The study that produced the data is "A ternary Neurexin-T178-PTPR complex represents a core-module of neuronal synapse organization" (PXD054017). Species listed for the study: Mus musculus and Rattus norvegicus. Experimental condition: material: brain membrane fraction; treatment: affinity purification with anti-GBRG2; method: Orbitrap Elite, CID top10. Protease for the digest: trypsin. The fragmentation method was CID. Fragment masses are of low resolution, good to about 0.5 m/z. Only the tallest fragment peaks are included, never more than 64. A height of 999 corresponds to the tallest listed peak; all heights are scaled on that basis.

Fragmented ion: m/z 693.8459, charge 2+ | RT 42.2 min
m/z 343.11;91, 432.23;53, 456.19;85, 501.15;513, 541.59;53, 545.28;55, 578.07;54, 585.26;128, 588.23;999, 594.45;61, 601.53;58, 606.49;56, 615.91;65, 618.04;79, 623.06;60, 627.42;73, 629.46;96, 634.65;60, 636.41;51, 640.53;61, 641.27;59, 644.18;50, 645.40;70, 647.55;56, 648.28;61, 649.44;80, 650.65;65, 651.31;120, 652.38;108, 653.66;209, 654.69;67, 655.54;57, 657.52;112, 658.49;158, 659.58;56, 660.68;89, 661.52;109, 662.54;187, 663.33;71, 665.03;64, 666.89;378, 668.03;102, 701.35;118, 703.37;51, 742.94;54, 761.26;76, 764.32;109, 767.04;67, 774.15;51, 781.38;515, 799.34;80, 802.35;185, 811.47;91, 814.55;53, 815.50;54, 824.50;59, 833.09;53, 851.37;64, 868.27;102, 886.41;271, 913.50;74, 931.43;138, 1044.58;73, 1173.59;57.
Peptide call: (cam)-GVEIETISPGDGR
Reliability: low, 55%
Competing matches: GVE(cam)IETISPGDGR - very low, 15%
The doubt is over which residue is modified.
Measured neutral mass: 1385.677 Da
Peak labels (first sequence): 343.11: b3, 456.19: b4, 501.15: y5, 585.26: b5, 588.23: y6, 701.35: y7, 781.38: b7-H2O, 799.34: b7, 802.35: y8, 886.41: b8, 931.43: y9, 1044.58: y10, 1173.59: y11